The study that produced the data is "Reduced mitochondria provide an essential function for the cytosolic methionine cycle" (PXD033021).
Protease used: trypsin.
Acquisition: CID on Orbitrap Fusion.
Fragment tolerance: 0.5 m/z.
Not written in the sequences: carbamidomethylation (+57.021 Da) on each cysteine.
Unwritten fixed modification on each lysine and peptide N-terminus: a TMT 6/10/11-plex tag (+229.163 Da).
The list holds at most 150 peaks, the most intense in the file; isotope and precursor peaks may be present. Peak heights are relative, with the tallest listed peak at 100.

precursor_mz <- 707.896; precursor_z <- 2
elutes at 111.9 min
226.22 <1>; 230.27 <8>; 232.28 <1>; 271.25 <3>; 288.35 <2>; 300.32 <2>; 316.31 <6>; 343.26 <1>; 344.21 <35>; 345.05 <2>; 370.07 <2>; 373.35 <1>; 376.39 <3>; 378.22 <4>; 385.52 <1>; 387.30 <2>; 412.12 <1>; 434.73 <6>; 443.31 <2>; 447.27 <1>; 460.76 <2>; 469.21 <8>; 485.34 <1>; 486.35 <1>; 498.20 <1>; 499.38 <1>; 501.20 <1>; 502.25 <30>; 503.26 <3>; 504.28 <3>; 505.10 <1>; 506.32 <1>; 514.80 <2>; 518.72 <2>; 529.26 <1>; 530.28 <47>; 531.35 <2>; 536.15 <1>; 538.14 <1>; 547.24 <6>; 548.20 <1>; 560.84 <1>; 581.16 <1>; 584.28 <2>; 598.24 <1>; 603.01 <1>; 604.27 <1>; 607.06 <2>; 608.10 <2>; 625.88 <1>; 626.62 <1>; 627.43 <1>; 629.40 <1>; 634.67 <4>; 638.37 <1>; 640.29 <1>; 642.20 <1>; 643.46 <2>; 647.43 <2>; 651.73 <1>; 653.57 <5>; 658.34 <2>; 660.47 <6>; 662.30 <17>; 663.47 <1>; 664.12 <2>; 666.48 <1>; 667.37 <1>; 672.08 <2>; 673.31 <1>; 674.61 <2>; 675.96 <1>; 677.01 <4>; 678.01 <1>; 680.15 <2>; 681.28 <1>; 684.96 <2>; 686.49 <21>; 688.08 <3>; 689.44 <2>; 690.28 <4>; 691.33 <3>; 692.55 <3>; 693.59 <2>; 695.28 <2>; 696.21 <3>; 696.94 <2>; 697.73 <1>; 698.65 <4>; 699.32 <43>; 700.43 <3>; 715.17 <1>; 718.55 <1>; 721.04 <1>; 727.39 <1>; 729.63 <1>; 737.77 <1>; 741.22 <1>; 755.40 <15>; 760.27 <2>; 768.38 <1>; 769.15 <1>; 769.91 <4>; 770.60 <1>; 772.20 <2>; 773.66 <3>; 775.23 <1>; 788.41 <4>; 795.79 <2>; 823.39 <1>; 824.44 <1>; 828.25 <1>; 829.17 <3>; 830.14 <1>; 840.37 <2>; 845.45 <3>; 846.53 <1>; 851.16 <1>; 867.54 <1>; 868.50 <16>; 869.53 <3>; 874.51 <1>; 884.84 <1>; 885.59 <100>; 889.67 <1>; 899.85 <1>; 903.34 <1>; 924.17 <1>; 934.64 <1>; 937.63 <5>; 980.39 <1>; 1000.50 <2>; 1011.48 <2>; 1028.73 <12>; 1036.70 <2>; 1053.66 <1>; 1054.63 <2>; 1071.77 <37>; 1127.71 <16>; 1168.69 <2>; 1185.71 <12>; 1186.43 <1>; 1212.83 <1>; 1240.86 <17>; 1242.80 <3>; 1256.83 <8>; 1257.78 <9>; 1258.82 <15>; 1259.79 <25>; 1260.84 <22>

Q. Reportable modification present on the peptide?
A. Nope.

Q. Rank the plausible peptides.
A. {"NWPQLCVLR": "99%"}

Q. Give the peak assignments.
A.
885.59 → y7
530.28 → b2
699.32 → precursor-H2O++
1071.77 → y8
344.21 → b1
502.25 → a2
1240.86 → b8
1127.71 → b7
868.50 → b5
755.40 → b4
1028.73 → b6
660.47 → y5
547.24 → y4
316.31 → a1
788.41 → y6
271.25 → y2-NH3
869.53 → b5 13C
643.46 → y5-NH3
387.30 → y3
443.31 → y7++
531.35 → b2 13C
548.20 → y4 13C

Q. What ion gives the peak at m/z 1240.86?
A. Ion b8 is the peak at m/z 1240.86: the first 8 residues (NWPQLCVL), charge 1+.

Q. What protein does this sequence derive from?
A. DNA mismatch repair protein MutS (PAPYR_760, A0ABQ8UV48), residues 234 to 242.